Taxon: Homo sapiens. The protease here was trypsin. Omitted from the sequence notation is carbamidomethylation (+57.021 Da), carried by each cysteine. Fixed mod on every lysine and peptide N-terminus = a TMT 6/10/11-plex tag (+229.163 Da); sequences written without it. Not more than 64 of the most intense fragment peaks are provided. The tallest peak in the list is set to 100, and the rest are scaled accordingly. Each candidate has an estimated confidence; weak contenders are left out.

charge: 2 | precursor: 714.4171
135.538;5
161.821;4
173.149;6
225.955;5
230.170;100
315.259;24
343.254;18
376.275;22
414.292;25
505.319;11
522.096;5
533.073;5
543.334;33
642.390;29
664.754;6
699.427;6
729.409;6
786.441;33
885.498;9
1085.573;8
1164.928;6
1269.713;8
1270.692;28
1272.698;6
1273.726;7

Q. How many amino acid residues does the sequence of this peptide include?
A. The peptide is 9 residues long.

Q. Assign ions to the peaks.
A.
230.170 → cleaved tag
315.259 → a1
343.254 → b1
376.275 → y1
414.292 → b2
505.319 → y2
543.334 → b3
699.427 → b5
729.409 → y4
885.498 → y6
1085.573 → y8

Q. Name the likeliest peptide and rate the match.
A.
1. LAEVGSHEK - 0.99

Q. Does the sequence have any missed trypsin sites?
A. None present.

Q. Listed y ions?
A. y1, y2, y4, y6 and y8.

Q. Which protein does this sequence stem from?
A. Membrane-associated tyrosine- and threonine-specific cdc2-inhibitory kinase (PKMYT1, Q99640), residues 155 to 163.

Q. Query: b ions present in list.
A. b1, b2, b3 and b5.